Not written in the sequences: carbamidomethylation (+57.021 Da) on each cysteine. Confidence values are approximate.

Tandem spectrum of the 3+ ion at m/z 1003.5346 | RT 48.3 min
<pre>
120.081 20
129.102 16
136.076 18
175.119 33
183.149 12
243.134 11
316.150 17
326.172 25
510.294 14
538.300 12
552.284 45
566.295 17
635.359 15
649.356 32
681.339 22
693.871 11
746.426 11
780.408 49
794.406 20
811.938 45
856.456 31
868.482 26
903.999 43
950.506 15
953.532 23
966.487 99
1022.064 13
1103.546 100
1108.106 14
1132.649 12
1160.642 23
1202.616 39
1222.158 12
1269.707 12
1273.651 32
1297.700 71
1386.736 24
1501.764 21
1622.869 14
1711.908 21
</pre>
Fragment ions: y1 = 175.119; y5 = 681.339; y6 = 780.408; y7 = 966.487; y8 = 1103.546; y9 = 1202.616; y10 = 1273.651; y11 = 1386.736; y11 2+ = 693.871; y12 = 1501.764; y14 = 1711.908; y14 2+ = 856.456; y18 2+ = 1108.106; y20 2+ = 1222.158; b3 = 316.150; b5 = 566.295; b7 = 794.406; b8 = 950.506; b10 = 1160.642; b11 = 1297.700; b11 2+ = 649.356; b14 = 1622.869; b14 2+ = 811.938; b15 2+ = 868.482; b16 2+ = 903.999; b17 2+ = 953.532; b18 2+ = 1022.064; a5 = 538.300; a10 = 1132.649; a11 = 1269.707; internal-PLD = 326.172; internal-PLDLA = 510.294; Imm-F = 120.081
Sequence: LSDLHLDRPIHPLDLAVHWVEFVMR
Probability: 99%
Mods: none
Chemical formula: C139H214N38O35S
Calculated monoisotopic mass: 3007.5855 Da
Precursor mass error: -1.2 ppm
Intensity explained: 88%
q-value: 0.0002
Source protein: glucuronosyltransferase (UGT1A1, A0A8V0Y9N8)
Location: 819-843
Observed mass: 3007.582 Da
Stretches of unproven order: L1-D3, L4-H5, L6-D7, P9-I10, P12-L13, E21-M24

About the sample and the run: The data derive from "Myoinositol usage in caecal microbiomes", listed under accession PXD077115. This sample is of Gallus gallus origin. Sample details: material: enrichment culture cell pellet from caecal digesta; treatment: 13C-labelled myo-inositol, 1 mM; dose: 1 mM; time: 8 hour incubation; medium: anaerobic minimal medium, 39 °C. Enzyme used for proteolysis: trypsin. The mass spectrometer used was Q Exactive HF, with HCD as the fragmentation method.